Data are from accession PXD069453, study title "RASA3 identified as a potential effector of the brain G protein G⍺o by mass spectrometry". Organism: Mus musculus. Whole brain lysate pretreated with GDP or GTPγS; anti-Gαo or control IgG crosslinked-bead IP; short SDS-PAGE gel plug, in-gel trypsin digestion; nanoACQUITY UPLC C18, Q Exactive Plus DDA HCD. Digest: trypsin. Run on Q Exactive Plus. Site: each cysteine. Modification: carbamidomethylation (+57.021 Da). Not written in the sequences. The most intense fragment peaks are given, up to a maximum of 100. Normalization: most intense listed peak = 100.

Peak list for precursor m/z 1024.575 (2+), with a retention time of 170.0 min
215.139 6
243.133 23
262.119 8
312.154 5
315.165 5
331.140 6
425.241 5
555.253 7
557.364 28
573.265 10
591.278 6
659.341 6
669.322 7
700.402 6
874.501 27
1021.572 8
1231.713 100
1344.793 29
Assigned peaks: 557.364 y5, 874.501 y8, 1021.572 y9, 1231.713 y11, 1344.793 y12, 243.133 b2, 591.278 b5, 573.265 b5-H2O, 215.139 a2, 262.119 int FN, 315.165 int NSI
Best candidate: ELFNSIIPLFGPYPSLLK (strong, 90%)
Share of listed intensity explained: 85% | Bonds covered: 7 of 17 | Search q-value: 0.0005 | Protein: Dedicator of cytokinesis protein 4 (Dock4, P59764) | Observed mass: 2047.135 Da